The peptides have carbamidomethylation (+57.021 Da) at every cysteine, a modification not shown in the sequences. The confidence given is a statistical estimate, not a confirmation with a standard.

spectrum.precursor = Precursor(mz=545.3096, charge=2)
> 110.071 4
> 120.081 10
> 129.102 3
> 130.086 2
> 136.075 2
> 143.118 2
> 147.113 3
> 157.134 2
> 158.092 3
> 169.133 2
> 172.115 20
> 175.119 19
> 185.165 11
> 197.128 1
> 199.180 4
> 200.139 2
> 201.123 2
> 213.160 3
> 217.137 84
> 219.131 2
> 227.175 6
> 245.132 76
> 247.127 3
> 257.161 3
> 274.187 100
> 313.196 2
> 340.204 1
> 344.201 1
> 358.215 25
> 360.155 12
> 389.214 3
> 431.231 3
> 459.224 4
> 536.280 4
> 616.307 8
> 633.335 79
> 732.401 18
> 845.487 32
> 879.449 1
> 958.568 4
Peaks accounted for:
* 175.12 = y1 +R
* 274.19 = y2 +V
* 389.21 = y3 +D
* 536.28 = y4 +F
* 633.34 = y5 +P
* 732.40 = y6 +V
* 845.49 = y7 +L
* 958.57 = y8 +L
* 245.13 = b2 +ML
* 358.22 = b3 +L
* 158.09 = y1-NH3
* 257.16 = y2-NH3
* 616.31 = y5-NH3
* 340.20 = b3-H2O
* 217.14 = a2
* 169.13 = internal VP-CO
* 185.17 = internal LV-CO
* 197.13 = internal VP
* 199.18 = internal LL-CO
* 213.16 = internal LV
* 227.18 = internal LL
* 360.16 = internal PFD
* 459.22 = internal VPFD
* 120.08 = F immonium
Putative peptide: MLLVPFDVR
ID confidence: 99%
Alternative assignments: none found
Modified residues: none
Monoisotopic mass: 1088.6052 Da
Intensity explained: 90%
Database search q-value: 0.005

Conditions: Organisms in this study: Spodoptera frugiperda and Trichoplusia ni. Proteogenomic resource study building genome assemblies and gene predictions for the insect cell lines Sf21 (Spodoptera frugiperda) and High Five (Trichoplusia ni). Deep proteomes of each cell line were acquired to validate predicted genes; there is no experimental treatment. Protease used: trypsin. Fragments with a clear isotope pattern were recalculated as singly charged ions.